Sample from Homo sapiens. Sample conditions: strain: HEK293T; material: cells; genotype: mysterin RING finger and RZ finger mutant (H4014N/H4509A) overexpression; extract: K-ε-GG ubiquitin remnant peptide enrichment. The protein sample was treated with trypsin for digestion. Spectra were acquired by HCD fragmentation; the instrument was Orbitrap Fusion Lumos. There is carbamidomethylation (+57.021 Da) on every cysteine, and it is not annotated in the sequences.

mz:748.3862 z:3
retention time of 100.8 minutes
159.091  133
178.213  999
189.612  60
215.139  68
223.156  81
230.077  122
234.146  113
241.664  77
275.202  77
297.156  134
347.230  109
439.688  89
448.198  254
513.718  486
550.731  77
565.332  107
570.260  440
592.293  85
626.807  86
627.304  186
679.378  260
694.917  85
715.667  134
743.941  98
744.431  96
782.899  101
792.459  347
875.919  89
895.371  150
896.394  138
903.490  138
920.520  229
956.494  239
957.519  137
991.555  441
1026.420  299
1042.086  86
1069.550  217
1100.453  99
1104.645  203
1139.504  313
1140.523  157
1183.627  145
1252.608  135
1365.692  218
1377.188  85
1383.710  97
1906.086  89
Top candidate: WFHEHSAMLLAQLNAFLSK (0.99)
Modifications: none
Elemental formula: C105H155N27O26S
Intensity explained: 50%
Cleavages seen: 10 of 18
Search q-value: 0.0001
Protein match: E3 ubiquitin-protein ligase RNF213 (RNF213, Q63HN8)
Location: 2650-2668
Observed mass: 2242.137 Da
Fragment annotation: 234.146: y2+; 347.230: y3+; 565.332: y5+; 679.378: y6+; 792.459: y7+; 920.520: y8+; 991.555: y9+; 1104.645: y10+; 895.371: b7+; 448.198: b7++; 1026.420: b8+; 513.718: b8++; 1139.504: b9+; 570.260: b9++; 1252.608: b10+; 626.807: b10++; 782.899: b13++; 903.490: y8-NH3+; 159.091: imm. W